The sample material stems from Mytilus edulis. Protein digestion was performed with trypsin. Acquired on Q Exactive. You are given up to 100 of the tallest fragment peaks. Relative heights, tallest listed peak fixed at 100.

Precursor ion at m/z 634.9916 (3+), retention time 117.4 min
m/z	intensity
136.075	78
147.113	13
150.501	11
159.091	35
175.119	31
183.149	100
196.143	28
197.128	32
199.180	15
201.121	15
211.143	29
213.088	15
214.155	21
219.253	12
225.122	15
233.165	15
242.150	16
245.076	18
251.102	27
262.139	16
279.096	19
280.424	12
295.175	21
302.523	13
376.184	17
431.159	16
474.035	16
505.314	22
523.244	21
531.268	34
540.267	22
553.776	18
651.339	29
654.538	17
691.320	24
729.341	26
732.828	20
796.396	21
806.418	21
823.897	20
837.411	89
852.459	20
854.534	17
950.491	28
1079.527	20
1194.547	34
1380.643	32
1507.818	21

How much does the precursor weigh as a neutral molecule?
1901.953 Da, calculated as (m/z − 1.00728) × 3.

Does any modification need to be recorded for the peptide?
The answer is no.

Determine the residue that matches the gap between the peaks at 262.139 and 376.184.
The separation is 114.045, consistent with asparagine (N) at residue mass 114.043.

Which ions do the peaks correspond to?
147.113 y1 +K | 262.139 y2 +D | 376.184 y3 +N | 523.244 y4 +F | 651.339 y5 +K | 837.411 y7 +GE | 950.491 y8 +L | 1079.527 y9 +E | 540.267 y9 2+ | 1194.547 y10 +D | 1380.643 y11 +W | 242.150 b2 +QL | 531.268 y9-H2O 2+ | 225.122 b2-NH3 | 295.175 b3-H2O | 505.314 b5-H2O | 806.418 b7-H2O | 214.155 a2 | 183.149 internal-PI-CO | 211.143 internal-PI | 245.076 internal-DE | 159.091 immonium W

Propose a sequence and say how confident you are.
QLAPIWDELGEKFNDK
ID confidence: 0.99

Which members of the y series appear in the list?
y1, y2, y3, y4, y5, y7, y8, y9, y10 and y11.

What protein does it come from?
Protein disulfide-isomerase (MEDL_49254, A0A8S3TYR7), residues 398 to 413.